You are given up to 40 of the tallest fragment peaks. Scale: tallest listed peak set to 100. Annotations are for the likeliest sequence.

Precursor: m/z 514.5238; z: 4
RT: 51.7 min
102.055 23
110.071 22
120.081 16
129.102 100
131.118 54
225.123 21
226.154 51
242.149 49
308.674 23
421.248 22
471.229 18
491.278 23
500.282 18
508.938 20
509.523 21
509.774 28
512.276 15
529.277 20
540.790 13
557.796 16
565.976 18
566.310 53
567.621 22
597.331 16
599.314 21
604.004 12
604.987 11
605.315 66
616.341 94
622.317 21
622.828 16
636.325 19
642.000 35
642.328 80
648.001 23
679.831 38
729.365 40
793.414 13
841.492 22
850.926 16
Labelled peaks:
- 616.341: y6
- 308.674: y6(2+)
- 841.492: y8
- 421.248: y8(2+)
- 500.282: y10(2+)
- 557.796: y11(2+)
- 622.317: y12(2+)
- 679.831: y13(2+)
- 729.365: y14(2+)
- 793.414: y15(2+)
- 529.277: y15(3+)
- 850.926: y16(2+)
- 567.621: y16(3+)
- 605.315: y17(3+)
- 648.001: y18(3+)
- 242.149: b2
- 599.314: y6-17
- 491.278: y10-18(2+)
- 225.123: b2-17
- 226.154: int PK
- 102.055: Imm-E
Likeliest peptide: LQLN(deam)KVDEN(deam)GTPKPSSLGR
Estimated probability: 0.90
Mods: deamidation on N4 and deamidation on N9 | Formula: C87H147N25O32 | Theoretical neutral mass: 2054.0644 Da | Bond coverage: 11 of 18 | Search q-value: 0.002 | Neutral mass: 2054.066 Da

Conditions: Recorded for this sample: material: tempeh; extract: SDS lysate, S-Trap tryptic peptides. Protease: trypsin. The mass spectrometer used was Orbitrap Exploris 480, with HCD as the fragmentation method.